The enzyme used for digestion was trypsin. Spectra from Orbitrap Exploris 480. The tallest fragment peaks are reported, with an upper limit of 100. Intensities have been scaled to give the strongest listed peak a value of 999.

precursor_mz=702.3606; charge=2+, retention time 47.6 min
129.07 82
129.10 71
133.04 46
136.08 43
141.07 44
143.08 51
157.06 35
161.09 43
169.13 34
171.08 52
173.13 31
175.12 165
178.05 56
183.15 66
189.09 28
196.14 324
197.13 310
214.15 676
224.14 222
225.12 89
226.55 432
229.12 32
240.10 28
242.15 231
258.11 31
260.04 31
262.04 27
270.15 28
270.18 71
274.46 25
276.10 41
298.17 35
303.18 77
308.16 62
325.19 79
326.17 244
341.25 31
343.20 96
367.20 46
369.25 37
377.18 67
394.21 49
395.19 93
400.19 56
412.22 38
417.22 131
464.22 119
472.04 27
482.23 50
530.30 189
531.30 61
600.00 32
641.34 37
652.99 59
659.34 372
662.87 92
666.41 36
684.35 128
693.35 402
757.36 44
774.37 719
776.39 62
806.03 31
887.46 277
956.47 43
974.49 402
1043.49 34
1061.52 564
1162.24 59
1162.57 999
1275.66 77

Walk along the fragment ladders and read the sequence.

From precursor m/z 702.3606 and charge 2+, the neutral mass comes to 1402.707 Da.

From a start of water plus a proton (19.018), the y ions read from the C-terminal end:
y1 175.12: +156.10 = R
y2 303.18: +128.06 = Q
y3 417.22: +114.04 = N
y4 530.30: +113.08 = L/I
y5 659.34: +129.04 = E
y6 774.37: +115.03 = D
y7 887.46: +113.09 = L/I
y8 974.49: +87.03 = S
y9 1061.52: +87.03 = S
y10 1162.57: +101.05 = T
y11 1275.66: +113.09 = L/I
Step from the final y ion to the whole peptide (MH+): 128.05 = Q

The b-ion series, read from the N-terminus, with a start of 1.007 (one proton):
b2 242.15: +241.14 = a mass that would fit L/I + Q
b3 343.20: +101.05 = T

QLTSSIDELNQR is the matched peptide, and its calculated mass is 1402.705 Da. The ladders do not distinguish L from I.

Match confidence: 99%
Labelled peaks: 161.09 = int. TS-CO; 171.08 = int. TS-H2O; 175.12 = y1; 189.09 = int. TS; 214.15 = a2; 224.14 = b2-H2O; 225.12 = b2-NH3; 242.15 = b2; 303.18 = y2; 325.19 = b3-H2O; 326.17 = b3-NH3; 343.20 = b3; 400.19 = y3-NH3; 412.22 = b4-H2O; 417.22 = y3; 530.30 = y4; 641.34 = y5-H2O; 659.34 = y5; 693.35 = p-H2O++; 774.37 = y6; 887.46 = y7; 956.47 = y8-H2O; 974.49 = y8; 1061.52 = y9; 1162.57 = y10; 1275.66 = y11